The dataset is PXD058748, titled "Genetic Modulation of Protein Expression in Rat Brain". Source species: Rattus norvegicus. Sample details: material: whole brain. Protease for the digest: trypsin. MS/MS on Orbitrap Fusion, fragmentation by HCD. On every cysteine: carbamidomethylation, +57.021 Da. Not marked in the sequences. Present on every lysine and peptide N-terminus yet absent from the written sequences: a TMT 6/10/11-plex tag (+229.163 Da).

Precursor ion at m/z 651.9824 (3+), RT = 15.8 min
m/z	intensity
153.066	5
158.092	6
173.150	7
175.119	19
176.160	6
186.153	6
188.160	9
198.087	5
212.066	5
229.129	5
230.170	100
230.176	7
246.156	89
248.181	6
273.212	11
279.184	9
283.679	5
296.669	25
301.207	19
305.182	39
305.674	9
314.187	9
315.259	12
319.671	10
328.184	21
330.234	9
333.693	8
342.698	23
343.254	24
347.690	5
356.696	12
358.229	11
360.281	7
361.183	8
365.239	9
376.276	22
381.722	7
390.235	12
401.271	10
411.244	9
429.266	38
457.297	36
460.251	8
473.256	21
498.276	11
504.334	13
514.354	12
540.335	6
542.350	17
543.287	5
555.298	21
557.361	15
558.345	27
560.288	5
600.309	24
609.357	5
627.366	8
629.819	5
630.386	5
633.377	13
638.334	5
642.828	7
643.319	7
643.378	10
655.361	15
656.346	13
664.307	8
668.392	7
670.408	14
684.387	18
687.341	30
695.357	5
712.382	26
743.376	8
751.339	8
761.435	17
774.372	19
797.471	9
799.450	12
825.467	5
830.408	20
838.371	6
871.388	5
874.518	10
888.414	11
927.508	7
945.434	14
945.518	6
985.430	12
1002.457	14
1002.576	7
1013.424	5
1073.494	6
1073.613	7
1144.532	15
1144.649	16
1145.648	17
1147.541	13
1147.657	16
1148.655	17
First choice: INM(+15.99)NGINNSSGM(+15.99)VDAR 0.99
Modifications: oxidation on M3 and oxidation on M12; Chemical formula: C74[13C]4H133N24[15N]O29S2; Monoisotopic mass: 1952.9247 Da; Precursor error: +0.3 ppm; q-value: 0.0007; Source protein: Ubiquitin-conjugating enzyme E2 variant 2 (Ube2v2, Q7M767); Order not fixed by the main ion series: M3-N8, G11-M12
Interpreted peaks:
  175.119 y1+
  246.156 y2+
  361.183 y3+
  460.251 y4+
  664.307 y6+
  751.339 y7+
  838.371 y8+
  343.254 b1+
  457.297 b2+
  158.092 y1-NH3+
  229.129 y2-NH3+
  543.287 y5-CH4SO+
  600.309 y6-CH4SO+
  687.341 y7-CH4SO+
  774.372 y8-CH4SO+
  888.414 y9-CH4SO+
  1002.457 y10-CH4SO+
  540.335 b3-CH4SO+
  315.259 a1+
  230.170 whole tag
Probably mixed in: AQIQEQK (2+), giving y1+ 376.276, b2+ 429.266, y2+ 504.334, b3+ 542.350, y3+ 633.377, b4+ 670.408, y4+ 761.435, b5+ 799.450, y5+ 874.518, b6+ 927.508, y6+ 1002.576